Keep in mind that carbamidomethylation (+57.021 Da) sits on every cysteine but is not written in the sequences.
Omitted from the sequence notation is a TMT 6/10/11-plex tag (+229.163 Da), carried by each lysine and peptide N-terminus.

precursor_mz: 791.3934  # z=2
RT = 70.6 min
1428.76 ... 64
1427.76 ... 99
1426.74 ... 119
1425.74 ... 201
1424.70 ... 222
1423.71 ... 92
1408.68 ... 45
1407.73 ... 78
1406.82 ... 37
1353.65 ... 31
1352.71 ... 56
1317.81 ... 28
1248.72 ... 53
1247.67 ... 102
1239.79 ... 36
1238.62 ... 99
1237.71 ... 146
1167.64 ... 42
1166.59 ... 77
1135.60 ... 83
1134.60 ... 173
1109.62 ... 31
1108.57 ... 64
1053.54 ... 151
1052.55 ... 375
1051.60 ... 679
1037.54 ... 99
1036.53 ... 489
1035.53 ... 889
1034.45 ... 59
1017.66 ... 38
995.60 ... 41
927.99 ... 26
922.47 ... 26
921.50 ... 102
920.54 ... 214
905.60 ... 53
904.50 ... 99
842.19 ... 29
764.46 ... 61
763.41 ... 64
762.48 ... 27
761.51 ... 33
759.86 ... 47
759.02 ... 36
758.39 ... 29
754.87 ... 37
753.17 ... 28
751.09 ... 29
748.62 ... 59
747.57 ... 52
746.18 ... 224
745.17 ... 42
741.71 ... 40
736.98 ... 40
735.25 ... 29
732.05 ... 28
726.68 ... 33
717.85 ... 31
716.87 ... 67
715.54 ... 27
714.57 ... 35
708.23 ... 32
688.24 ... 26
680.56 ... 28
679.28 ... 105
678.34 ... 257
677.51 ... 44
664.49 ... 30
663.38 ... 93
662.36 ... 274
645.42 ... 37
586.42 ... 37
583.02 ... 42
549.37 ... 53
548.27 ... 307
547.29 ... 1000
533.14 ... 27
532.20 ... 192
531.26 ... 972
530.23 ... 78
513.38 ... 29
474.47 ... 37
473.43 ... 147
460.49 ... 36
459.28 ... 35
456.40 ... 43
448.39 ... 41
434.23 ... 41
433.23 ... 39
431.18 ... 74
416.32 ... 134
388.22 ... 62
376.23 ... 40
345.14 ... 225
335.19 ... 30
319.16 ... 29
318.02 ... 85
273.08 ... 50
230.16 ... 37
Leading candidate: DADFLEDVLCR, probability 99%
Modifications: only the fixed ones | Elemental formula: C65[13C]4H109N16[15N]O23S | Theoretical neutral mass: 1580.7707 Da | Precursor mass error: +0.9 ppm | Matched intensity: 67% | Backbone bonds with an ion: 9 of 10
Labelled peaks: y2 335.19, y3 448.39, y4 547.29, y5 662.36, y7 904.50, y8 1051.60, y9 1166.59, y10 1237.71, b1 345.14, b2 416.32, b3 531.26, b4 678.34, b6 920.54, b7 1035.53, b8 1134.60, b9 1247.67, b10 1407.73, y5-NH3 645.42, b3-H2O 513.38, a2 388.22, a5 763.41, b3 13C 532.20, y4 13C 548.27, y5 13C 663.38, b4 13C 679.28, y7 13C 905.60, b6 13C 921.50, b7 13C 1036.53, y8 13C 1052.55, b8 13C 1135.60, y9 13C 1167.64, y10 13C 1238.62, b9 13C 1248.72, b10 13C 1408.68

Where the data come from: The material is from Pelagomonas calceolata. Recorded for this sample: strain: CCMP1756; material: cells; medium: Aquil synthetic seawater; mixed conditions: iron replete, deplete and resupply at high and low light, day and night, plus pooled reference; fraction: 4. Cleaved with trypsin. Setup: LTQ Orbitrap Velos, CID. Fragment m/z values are accurate only to about 0.5.